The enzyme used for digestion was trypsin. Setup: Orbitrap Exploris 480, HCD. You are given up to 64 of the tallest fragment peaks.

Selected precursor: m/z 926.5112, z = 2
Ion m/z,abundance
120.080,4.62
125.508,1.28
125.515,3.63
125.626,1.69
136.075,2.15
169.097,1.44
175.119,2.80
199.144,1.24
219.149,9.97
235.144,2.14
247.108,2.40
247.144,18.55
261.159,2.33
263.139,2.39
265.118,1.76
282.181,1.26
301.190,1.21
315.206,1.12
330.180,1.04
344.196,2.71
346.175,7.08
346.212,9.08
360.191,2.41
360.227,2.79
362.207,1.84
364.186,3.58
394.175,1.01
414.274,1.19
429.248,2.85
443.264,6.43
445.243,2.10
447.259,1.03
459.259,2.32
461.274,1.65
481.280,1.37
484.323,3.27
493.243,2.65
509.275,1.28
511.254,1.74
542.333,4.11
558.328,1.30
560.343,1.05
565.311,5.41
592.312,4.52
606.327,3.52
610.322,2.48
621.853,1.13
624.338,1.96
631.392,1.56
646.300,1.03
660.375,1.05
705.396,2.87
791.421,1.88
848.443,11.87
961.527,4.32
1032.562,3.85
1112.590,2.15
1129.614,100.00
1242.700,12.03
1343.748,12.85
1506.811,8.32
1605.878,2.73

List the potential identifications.
FVVYTLPALGC(cam)FPIVR
Confidence: almost certain, 99%
Other possibilities: nothing close

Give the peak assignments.
120.080 (imm. F); 136.075 (imm. Y); 169.097 (internal PA); 175.119 (y1); 199.144 (internal VV); 219.149 (a2); 235.144 (internal VY-CO); 247.108 (internal YT-H2O); 247.144 (b2); 263.139 (internal VY); 265.118 (internal YT); 282.181 (internal LPA); 346.175 (internal VYT-H2O); 346.212 (b3); 362.207 (internal VVY); 364.186 (internal VYT); 481.280 (a4); 484.323 (y4); 509.275 (b4); 565.311 (y10^2); 592.312 (b5-H2O); 610.322 (b5); 621.853 (y11^2); 631.392 (y5); 646.300 (internal PALGC(cam)F); 705.396 (b6-H2O); 791.421 (y6); 848.443 (y7); 961.527 (y8); 1032.562 (y9); 1112.590 (y10-NH3); 1129.614 (y10); 1242.700 (y11); 1343.748 (y12); 1506.811 (y13); 1605.878 (y14)

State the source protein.
Myrosinase-associated protein (HID58_020627, A0ABQ8CU55, Brassica napus), residues 219 to 234; it is shared, with other genes numbering 3.

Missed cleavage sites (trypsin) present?
Zero.